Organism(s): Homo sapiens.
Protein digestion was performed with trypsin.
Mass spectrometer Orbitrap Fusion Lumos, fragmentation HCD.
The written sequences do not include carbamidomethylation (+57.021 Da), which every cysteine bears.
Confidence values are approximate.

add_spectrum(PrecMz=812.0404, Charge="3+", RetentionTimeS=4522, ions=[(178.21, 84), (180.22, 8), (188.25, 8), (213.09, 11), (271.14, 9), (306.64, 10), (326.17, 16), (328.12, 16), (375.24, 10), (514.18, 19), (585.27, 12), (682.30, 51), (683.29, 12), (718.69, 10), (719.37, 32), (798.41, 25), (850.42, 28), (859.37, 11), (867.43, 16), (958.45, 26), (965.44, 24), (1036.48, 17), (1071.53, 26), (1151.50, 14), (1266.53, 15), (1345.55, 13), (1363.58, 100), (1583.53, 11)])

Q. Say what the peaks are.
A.
* 375.24 = y3 +SLR
* 719.37 = y7
* 850.42 = y8 +M
* 965.44 = y9 +D
* 1036.48 = y10 +A
* 1151.50 = y11 +D
* 1266.53 = y12 +D
* 1363.58 = y13 +P
* 682.30 = y13^2
* 798.41 = b6
* 958.45 = b7 +C
* 1071.53 = b8 +I
* 1345.55 = y13-H2O
* 859.37 = y16-H2O^2
* 213.09 = int. PD
* 326.17 = int. PDI
* 328.12 = int. PDD
* 514.18 = int. PDDAD
* 585.27 = int. PDIVC

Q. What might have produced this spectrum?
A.
- MK[+114.0429]PDIVCIPDDADMGTADSLR - 0.99

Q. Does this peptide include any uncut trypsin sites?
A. Count: 0.

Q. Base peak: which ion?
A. That peak, m/z 1363.58, is y13: the last 13 residues (PDDADMGTADSLR), charge 1+.

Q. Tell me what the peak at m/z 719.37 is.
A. Identity of m/z 719.37: y7 - the last 7 residues (GTADSLR), charge 1+.